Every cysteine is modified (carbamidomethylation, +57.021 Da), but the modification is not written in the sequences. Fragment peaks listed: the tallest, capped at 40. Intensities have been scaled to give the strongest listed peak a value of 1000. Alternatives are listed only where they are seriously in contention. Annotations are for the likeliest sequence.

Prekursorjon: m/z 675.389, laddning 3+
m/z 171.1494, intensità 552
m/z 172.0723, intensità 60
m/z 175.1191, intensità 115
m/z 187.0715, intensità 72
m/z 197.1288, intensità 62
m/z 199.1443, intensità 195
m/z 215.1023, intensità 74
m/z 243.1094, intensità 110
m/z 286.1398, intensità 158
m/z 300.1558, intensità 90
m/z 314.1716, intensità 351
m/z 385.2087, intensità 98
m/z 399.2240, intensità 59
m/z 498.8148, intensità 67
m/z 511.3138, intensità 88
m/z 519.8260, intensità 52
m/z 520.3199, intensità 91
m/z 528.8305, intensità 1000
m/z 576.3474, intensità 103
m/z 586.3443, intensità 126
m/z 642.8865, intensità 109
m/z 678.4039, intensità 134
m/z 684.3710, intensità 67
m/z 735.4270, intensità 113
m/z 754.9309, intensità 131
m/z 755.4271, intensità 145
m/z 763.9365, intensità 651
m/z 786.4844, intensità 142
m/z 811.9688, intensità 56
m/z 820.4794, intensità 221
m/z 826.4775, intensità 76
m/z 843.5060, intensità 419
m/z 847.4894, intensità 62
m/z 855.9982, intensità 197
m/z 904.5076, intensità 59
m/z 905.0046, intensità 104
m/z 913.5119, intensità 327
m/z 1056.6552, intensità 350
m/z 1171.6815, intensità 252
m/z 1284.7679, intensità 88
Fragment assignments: a2 = 171.1494 | internal GN = 172.0723 | y1 = 175.1191 | internal DA = 187.0715 | b2 = 199.1443 | internal VD = 215.1023 | internal GNA = 243.1094 | internal VDA = 286.1398 | internal DAL = 300.1558 | b3 = 314.1716 | b4 = 385.2087 | internal VDAL = 399.2240 | y10-H2O^2+ = 519.8260 | y10-NH3^2+ = 520.3199 | y10^2+ = 528.8305 | y5 = 576.3474 | y11^2+ = 586.3443 | y12^2+ = 642.8865 | y13^2+ = 678.4039 | y14^2+ = 735.4270 | y15-H2O^2+ = 754.9309 | y15-NH3^2+ = 755.4271 | y15^2+ = 763.9365 | y7 = 786.4844 | y16-NH3^2+ = 811.9688 | y16^2+ = 820.4794 | y8-NH3 = 826.4775 | y8 = 843.5060 | y17-NH3^2+ = 847.4894 | y17^2+ = 855.9982 | y18-H2O^2+ = 904.5076 | y18-NH3^2+ = 905.0046 | y18^2+ = 913.5119 | y10 = 1056.6552 | y11 = 1171.6815 | y12 = 1284.7679
Candidate peptides:
1) VVDALGNAIDGK[+28.0313]GPIGSK[+28.0313]TR (probable, 90%)
Formula: C88H154N26O28
Calculated mass: 2023.1426 Da
Explained intensity: 96%
Source protein: ATP synthase F(1) complex subunit alpha, mitochondrial (Atp5f1a, Q03265)
Organism: Mus musculus
Order not fixed by the main ion series: G11-K12, P14-I15, G16-T19

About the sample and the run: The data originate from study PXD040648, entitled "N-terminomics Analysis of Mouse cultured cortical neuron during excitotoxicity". This one is from Mus musculus. The study asks which neuronal proteins are proteolytically processed during glutamate-induced excitotoxicity, using N-terminomics (TAILS) on cultured mouse cortical neurons. Untreated neurons and neurons treated with 100 µM glutamate, with or without 20 µM calpeptin, for 30 or 240 min were differentially dimethyl-labelled and combined 1:1, in three biological replicates. These runs appear to be fractions of a calpeptin plus glutamate, 240 min, replicate 3 mix. Recorded for this sample: strain: C57BL/6; material: primary cortical neurons (embryonic, 7 days in vitro); medium: neurobasal medium with B27; extract: N-terminal peptide enrichment (TAILS); fraction: fraction 2. Digest: trypsin. For these measurements the instrument was LTQ Orbitrap and fragmentation was done by HCD.